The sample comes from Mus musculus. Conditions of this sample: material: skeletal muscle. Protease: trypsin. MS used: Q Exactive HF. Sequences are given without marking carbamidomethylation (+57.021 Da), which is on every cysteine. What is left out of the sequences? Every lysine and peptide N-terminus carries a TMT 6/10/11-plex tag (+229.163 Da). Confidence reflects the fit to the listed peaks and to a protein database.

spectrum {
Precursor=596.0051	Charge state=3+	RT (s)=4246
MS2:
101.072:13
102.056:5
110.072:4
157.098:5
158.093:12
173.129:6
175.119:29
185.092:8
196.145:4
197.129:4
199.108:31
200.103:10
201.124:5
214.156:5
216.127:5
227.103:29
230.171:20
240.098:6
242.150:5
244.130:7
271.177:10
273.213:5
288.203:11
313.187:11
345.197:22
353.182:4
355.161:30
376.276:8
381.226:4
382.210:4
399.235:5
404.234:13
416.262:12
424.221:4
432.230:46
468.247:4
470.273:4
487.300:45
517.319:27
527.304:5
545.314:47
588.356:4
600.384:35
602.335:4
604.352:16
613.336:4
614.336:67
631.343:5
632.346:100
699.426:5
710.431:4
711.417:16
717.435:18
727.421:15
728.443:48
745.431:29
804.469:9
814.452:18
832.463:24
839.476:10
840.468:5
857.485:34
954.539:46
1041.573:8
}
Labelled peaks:
175.119	y1 +R
288.203	y2 +L
416.262	y3 +Q
487.300	y4 +A
600.384	y5 +L
728.443	y6 +Q
857.485	y7 +E
954.539	y8 +P
1041.573	y9 +S
345.197	b1 +D
432.230	b2 +S
545.314	b3 +I
632.346	b4 +S
745.431	b5 +L
832.463	b6 +S
158.093	y1-NH3
271.177	y2-NH3
399.235	y3-NH3
470.273	y4-NH3
711.417	y6-NH3
839.476	y7-H2O
527.304	b3-H2O
614.336	b4-H2O
727.421	b5-H2O
814.452	b6-H2O
404.234	a2
517.319	a3
604.352	a4
717.435	a5
804.469	a6
157.098	SP-CO internal
173.129	SI-CO internal
185.092	SP internal
199.108	PE-CO internal
200.103	AQ internal
201.124	SI internal
214.156	QL-CO internal
227.103	PE internal
242.150	QL internal
313.187	QLA internal
355.161	PEQ internal
468.247	PEQL internal
101.072	immonium Q
102.056	immonium E
230.171	whole tag
Proposed peptide: DSISLSPEQLAQLR (99%)
Modifications: only the fixed ones; Precursor mass error: +5.6 ppm; Share of listed intensity explained: 91%; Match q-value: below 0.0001; Protein's organism: Mus musculus; Neutral mass: 1784.993 Da; Residues whose order the peaks leave open: none